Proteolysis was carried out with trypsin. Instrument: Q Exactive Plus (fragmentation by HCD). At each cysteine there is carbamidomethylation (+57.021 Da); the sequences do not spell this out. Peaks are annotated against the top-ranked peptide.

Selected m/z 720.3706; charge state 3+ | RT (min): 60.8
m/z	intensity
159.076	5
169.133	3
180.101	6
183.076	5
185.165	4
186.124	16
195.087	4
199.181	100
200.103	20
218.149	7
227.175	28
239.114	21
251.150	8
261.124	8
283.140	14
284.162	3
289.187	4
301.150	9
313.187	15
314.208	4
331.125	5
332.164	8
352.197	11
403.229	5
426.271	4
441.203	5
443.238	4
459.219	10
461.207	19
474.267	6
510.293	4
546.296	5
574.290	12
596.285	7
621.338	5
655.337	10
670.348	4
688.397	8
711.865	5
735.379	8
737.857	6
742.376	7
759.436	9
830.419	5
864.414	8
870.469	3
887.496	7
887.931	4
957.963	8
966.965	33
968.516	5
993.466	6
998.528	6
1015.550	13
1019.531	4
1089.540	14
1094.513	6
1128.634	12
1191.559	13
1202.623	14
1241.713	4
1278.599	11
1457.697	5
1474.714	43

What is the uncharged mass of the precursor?
With 1.00728 as the proton mass, (m/z − 1.00728) × 3 = 2158.090 Da.

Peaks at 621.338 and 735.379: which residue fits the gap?
The distance between the peaks is 114.041, which fits the residue mass of asparagine (N), 114.043.

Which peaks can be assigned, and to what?
| m/z | ion |
|---|---|
| 218.15 | y2+ |
| 289.19 | y3+ |
| 403.23 | y4+ |
| 474.27 | y5+ |
| 621.34 | y6+ |
| 735.38 | y7+ |
| 864.41 | y8+ |
| 993.47 | y9+ |
| 1094.51 | y10+ |
| 1191.56 | y11+ |
| 596.29 | y11++ |
| 1278.60 | y12+ |
| 1474.71 | y14+ |
| 737.86 | y14++ |
| 830.42 | y16++ |
| 887.93 | y17++ |
| 966.97 | y19++ |
| 227.18 | b2+ |
| 314.21 | b3+ |
| 1457.70 | y14-NH3+ |
| 957.96 | y19-H2O++ |
| 199.18 | a2+ |
| 159.08 | internal-SA |
| 186.12 | internal-GK |
| 284.16 | internal-PVS |
| 301.15 | internal-DGK |
| 331.13 | internal-SADG |

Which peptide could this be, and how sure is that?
{"LISADGKPVSPTEENFANAAK": "very high"}
Another precursor seems to contribute: AQIIQQAGNSVLAK (2+, m/z 720.91): b2+ 200.10, b3+ 313.19, b4+ 426.27, y7+ 688.40, y8+ 759.44, y9+ 887.50, y10+ 1015.55, y11+ 1128.63, y12+ 1241.71